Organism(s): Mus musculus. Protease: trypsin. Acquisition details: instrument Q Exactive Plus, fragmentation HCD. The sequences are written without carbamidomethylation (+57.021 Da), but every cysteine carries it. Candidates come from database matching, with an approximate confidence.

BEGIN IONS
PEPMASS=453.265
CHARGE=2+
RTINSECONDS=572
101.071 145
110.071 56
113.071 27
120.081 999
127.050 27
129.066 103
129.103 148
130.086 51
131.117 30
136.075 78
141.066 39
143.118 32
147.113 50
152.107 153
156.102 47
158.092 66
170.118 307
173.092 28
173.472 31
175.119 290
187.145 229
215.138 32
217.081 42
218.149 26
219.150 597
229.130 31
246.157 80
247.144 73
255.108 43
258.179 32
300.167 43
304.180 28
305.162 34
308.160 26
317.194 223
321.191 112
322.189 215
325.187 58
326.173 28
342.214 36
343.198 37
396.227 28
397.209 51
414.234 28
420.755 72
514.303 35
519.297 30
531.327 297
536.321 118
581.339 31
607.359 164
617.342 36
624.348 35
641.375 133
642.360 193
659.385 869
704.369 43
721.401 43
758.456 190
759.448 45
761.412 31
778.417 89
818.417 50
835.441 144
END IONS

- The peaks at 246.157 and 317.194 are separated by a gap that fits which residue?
  It works out to 71.037, which fits alanine (A) (residue mass 71.037).

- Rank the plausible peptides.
  1) FVQK[+86.0368]AAR | good, 90%

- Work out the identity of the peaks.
  101.071 [immonium Q], 120.081 [immonium F], 158.092 [y1-17], 175.119 [y1], 219.150 [a2], 246.157 [y2], 247.144 [b2], 300.167 [y3-17], 317.194 [y3], 343.198 [int(QK[+86.0368])], 414.234 [int(QK[+86.0368]A)], 514.303 [y4-17], 531.327 [y4], 642.360 [b5-18], 659.385 [y5], 758.456 [y6]

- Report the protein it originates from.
  Protein phosphatase 1E (Ppm1e, Q80TL0), residues 314 to 320.

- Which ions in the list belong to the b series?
  b2.

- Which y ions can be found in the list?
  y1, y2, y3, y4, y5 and y6.

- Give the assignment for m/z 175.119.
  That peak, m/z 175.119, is y1: the last residue (R), charge 1+.